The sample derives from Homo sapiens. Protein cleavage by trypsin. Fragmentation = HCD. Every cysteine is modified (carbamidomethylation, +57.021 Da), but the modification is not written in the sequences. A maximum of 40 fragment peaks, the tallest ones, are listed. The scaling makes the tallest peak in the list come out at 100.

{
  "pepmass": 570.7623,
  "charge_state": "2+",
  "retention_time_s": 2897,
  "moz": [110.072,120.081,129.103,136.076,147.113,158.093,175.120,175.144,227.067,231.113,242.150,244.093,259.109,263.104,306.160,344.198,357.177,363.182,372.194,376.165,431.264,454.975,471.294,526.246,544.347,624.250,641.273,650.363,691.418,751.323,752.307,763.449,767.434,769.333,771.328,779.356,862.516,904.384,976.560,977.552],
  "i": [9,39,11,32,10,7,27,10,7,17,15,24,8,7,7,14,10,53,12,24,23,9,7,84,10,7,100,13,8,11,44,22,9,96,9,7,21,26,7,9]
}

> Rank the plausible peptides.
(pyro)-QFIQDYGMR, 0.99

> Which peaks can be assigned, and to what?
Imm-F = 120.081; Imm-Y = 136.076; y1-17 = 158.093; y1 = 175.120; a2 = 231.113; internal IQ = 242.150; internal QD = 244.093; b2 = 259.109; y2 = 306.160; a3 = 344.198; internal IQD = 357.177; y3 = 363.182; b3 = 372.194; y6-18^2 = 376.165; y4 = 526.246; y5-17 = 624.250; y5 = 641.273; y6-18 = 751.323; y6-17 = 752.307; y6 = 769.333

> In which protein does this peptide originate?
Protein MMS22-like (MMS22L, Q6ZRQ5), residues 1162 to 1170.

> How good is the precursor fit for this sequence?
Against the calculated m/z of 570.7608, the error is +2.7 ppm.

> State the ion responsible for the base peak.
It is y5 at m/z 641.273: the last 5 residues (DYGMR), charge 1+.